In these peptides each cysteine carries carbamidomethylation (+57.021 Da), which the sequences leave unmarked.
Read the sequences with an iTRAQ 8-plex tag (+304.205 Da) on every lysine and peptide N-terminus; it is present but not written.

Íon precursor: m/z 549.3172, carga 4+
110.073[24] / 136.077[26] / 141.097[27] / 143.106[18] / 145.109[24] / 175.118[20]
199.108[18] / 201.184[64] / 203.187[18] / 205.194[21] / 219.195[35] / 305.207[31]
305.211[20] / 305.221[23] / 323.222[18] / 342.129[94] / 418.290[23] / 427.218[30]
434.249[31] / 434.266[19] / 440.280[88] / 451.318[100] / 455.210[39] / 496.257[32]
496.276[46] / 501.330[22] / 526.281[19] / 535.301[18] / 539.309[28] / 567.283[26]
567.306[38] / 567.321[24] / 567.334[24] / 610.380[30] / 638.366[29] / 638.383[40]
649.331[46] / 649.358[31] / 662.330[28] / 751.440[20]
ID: VYALPEDLVEVNPK
Confidence in the match: 60%
Neutral mass: 2193.240 Da
Peaks accounted for: immonium Y at 136.077, tag ion at 305.211, y1 at 451.318, b2 at 567.334, a3 at 610.380, b3 at 638.383

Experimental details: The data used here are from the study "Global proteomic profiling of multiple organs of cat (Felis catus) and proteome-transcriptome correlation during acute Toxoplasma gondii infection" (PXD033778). The specimen is from Felis catus. Cats were orally infected with Toxoplasma gondii PRU cysts or given PBS, and six organs were harvested on day 7 post-infection. iTRAQ 8-plex proteomics compared infected and control cats in each organ. Conditions of this sample: time: 7 days post-infection. Enzyme used for proteolysis: trypsin. Spectra from TripleTOF 5600.